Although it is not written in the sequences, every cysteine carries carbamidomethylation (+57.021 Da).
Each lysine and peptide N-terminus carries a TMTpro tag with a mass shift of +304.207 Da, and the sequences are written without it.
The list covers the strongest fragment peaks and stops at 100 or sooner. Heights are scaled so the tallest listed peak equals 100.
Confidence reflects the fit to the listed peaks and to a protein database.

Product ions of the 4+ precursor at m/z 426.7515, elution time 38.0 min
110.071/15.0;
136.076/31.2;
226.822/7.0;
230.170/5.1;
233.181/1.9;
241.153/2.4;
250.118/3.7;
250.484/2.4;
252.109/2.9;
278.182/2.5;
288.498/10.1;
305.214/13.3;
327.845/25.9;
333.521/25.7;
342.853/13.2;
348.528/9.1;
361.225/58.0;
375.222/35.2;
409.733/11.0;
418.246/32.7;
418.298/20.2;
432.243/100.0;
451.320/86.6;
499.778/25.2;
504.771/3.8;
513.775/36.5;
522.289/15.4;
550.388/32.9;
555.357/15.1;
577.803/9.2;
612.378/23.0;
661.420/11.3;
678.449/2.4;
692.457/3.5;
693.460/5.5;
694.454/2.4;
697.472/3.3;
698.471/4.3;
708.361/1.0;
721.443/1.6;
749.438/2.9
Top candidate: LHGHNYQVK
Probability correct: 0.99
Alternative assignments: none
Mods: only the fixed ones
Formula: C65[13C]14H124N18[15N]4O19
Calculated mass: 1702.9764 Da
Error: +0.3 ppm
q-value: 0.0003
Source protein: 6-carboxy-5,6,7,8-tetrahydropterin synthase (Bd1864, Q6MLZ0)
Residues: 26-34
Ions assigned:
110.071	immonium H
136.076	immonium Y
250.484	b4^3
252.109	int(HN)
278.182	b2^2
288.498	b5^3
305.214	tag ion
342.853	b6^3
375.222	b4^2
418.298	b1
432.243	b5^2
451.320	y1
504.771	b6-H2O^2
513.775	b6^2
550.388	y2
555.357	b2
577.803	b7^2
612.378	b3
661.420	y3-NH3
678.449	y3
721.443	a4
749.438	b4

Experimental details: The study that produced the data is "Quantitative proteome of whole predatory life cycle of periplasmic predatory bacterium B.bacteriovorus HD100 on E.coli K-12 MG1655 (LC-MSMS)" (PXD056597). Biological source: Bdellovibrio bacteriovorus HD100. The sample: strain: HD100 and K-12 MG1655; material: cell pellet; genotype: wild type; medium: Ca/HEPES buffer. Protease for the digest: trypsin. The mass spectrometer used for acquisition was Orbitrap Fusion Lumos.